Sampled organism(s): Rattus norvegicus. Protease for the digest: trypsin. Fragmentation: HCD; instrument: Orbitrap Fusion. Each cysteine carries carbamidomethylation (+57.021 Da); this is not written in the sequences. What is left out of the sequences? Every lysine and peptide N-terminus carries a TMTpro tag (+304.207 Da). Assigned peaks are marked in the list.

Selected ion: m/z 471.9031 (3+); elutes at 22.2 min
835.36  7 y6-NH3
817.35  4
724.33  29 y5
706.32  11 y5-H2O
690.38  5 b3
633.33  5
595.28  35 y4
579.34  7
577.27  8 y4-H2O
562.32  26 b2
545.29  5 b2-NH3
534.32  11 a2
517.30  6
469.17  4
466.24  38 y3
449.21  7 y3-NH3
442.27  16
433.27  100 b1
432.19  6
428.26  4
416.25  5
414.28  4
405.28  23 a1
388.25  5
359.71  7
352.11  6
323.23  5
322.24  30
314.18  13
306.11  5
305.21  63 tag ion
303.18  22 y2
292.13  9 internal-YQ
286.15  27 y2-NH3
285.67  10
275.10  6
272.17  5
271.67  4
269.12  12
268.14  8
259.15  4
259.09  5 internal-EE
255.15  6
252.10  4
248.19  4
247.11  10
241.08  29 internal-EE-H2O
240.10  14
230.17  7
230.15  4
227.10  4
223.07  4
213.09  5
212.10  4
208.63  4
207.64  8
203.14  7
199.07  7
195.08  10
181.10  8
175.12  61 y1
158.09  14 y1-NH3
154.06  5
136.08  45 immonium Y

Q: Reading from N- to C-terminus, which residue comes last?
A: Arginine, i.e. R.

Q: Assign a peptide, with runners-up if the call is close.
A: QEQEEYQR, 99%

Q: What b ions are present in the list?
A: b1, b2 and b3.

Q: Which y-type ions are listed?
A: y1, y2, y3, y4 and y5.

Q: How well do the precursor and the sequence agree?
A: Calc. m/z 471.9025, error +1.3 ppm.